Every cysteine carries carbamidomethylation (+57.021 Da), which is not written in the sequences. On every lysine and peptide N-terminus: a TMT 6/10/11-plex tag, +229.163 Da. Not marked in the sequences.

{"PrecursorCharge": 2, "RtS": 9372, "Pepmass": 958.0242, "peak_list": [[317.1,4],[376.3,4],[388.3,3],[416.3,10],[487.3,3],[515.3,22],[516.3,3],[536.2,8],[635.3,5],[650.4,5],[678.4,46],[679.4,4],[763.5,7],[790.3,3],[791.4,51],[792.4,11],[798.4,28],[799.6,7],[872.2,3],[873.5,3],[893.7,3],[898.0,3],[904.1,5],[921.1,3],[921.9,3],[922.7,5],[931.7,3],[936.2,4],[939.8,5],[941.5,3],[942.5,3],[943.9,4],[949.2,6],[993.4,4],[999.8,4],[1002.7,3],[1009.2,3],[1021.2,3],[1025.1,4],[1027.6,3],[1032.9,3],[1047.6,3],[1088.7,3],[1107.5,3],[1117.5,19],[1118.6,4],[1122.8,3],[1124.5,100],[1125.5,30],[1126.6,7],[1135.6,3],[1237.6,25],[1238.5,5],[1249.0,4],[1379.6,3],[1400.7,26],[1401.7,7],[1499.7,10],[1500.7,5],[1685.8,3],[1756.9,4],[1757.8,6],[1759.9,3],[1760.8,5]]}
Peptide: SVVYLPNDYVCK (99%)
Calculated monoisotopic mass: 1914.0327 Da
Error: +0.6 ppm
Bond coverage: 11 of 11
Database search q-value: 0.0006
Protein: Cyclic nucleotide-gated channel beta-1 (Cngb1, E1AZ71)
Taxon: Mus musculus
Peak annotations: 376.3 (y1); 536.2 (y2); 635.3 (y3); 798.4 (y4); 1027.6 (y6); 1124.5 (y7); 1237.6 (y8); 1400.7 (y9); 1499.7 (y10); 317.1 (b1); 416.3 (b2); 515.3 (b3); 678.4 (b4); 791.4 (b5); 1002.7 (b7); 1117.5 (b8); 1379.6 (b10); 1107.5 (y7-NH3); 388.3 (a2); 487.3 (a3); 650.4 (a4); 763.5 (a5); 516.3 (b3 iso1); 679.4 (b4 iso1); 792.4 (b5 iso1); 799.6 (y4 iso1); 1118.6 (b8 iso1); 1125.5 (y7 iso1); 1238.5 (y8 iso1); 1401.7 (y9 iso1); 1500.7 (y10 iso1)

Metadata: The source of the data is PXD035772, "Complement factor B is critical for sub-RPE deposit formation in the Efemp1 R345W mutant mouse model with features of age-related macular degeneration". The sample comes from Mus musculus. Whole eyes minus lens; reduction, alkylation, ethanol-chloroform precipitation, trypsin digestion, TMT11 labelling, pooled, high-pH reversed-phase fractionation into 12 fractions, SPS-MS3 on Orbitrap Fusion Lumos. The protease used was trypsin. Setup: Orbitrap Fusion Lumos, CID. Expect fragment mass errors of up to 0.5 m/z.